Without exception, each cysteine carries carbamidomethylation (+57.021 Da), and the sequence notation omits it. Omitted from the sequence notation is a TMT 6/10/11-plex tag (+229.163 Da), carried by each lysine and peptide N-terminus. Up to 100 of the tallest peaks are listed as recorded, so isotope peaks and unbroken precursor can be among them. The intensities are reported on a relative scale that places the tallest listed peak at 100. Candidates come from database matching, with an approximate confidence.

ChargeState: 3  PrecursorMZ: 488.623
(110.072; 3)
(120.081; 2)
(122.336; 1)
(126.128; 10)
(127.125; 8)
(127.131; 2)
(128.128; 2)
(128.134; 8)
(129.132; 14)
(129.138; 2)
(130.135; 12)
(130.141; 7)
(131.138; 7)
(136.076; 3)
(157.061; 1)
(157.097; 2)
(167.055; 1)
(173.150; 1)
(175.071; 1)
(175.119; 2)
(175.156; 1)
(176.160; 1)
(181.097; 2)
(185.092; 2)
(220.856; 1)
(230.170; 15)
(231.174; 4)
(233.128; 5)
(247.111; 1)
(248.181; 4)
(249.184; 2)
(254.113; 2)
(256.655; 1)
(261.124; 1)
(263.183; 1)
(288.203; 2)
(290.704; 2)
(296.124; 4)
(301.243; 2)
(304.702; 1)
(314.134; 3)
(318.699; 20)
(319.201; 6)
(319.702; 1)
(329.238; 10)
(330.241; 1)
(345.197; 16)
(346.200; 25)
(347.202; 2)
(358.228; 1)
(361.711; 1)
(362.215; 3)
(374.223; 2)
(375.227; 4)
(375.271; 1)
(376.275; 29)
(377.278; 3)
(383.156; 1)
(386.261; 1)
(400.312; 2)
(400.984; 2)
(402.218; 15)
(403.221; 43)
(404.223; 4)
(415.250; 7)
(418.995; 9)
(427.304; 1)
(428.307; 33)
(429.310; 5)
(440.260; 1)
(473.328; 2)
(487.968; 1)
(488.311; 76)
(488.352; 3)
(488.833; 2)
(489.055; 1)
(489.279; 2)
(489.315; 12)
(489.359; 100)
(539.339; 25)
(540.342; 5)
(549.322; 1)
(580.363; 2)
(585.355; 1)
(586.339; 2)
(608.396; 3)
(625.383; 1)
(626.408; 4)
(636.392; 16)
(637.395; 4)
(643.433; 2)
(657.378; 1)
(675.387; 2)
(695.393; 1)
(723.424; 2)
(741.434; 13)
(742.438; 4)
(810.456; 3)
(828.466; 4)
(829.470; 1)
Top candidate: VVPTDSPYK
Chance of being right: 99%
Alternative assignments: none in contention
Formula: C62[13C]8H112N12[15N]2O19
Calculated monoisotopic mass: 1462.8437 Da
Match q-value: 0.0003
Organism: Oceanidesulfovibrio marinus
Peptide ends: one end was not made by the enzyme
Order not shown by the fragments: P3-T4
Annotation: {"376.275": "y(1)", "539.339": "y(2)", "636.392": "y(3)", "318.699": "y(3)(2+)", "723.424": "y(4)", "362.215": "y(4)(2+)", "329.238": "b(1)", "428.307": "b(2)", "626.408": "b(4)", "741.434": "b(5)", "828.466": "b(6)", "608.396": "b(4)-H2O", "810.456": "b(6)-H2O", "301.243": "a(1)", "400.312": "a(2)", "157.097": "internal SP-CO", "185.092": "internal SP", "233.128": "internal PY-CO", "261.124": "internal PY", "296.124": "internal PTD-H2O", "314.134": "internal PTD", "136.076": "imm(Y)", "230.170": "tag ion", "126.128": "tag reporter", "127.125": "tag reporter", "127.131": "tag reporter", "128.128": "tag reporter", "128.134": "tag reporter", "129.132": "tag reporter", "129.138": "tag reporter", "130.135": "tag reporter", "130.141": "tag reporter", "131.138": "tag reporter", "231.174": "tag ion 13C", "319.201": "y(3)(2+) 13C", "319.702": "y(3)(2+) 13C2", "330.241": "b(1) 13C", "377.278": "y(1) 13C", "429.310": "b(2) 13C", "540.342": "y(2) 13C", "637.395": "y(3) 13C", "742.438": "b(5) 13C", "829.470": "b(6) 13C"}

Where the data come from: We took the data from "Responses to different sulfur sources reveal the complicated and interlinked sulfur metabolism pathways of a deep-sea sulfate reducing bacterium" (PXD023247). Source organism: Oceanidesulfovibrio marinus. Conditions of this sample: run type: fraction series; strain: CS1; material: cells. Protease: trypsin. MS instrument: Q Exactive Plus | fragmentation: HCD.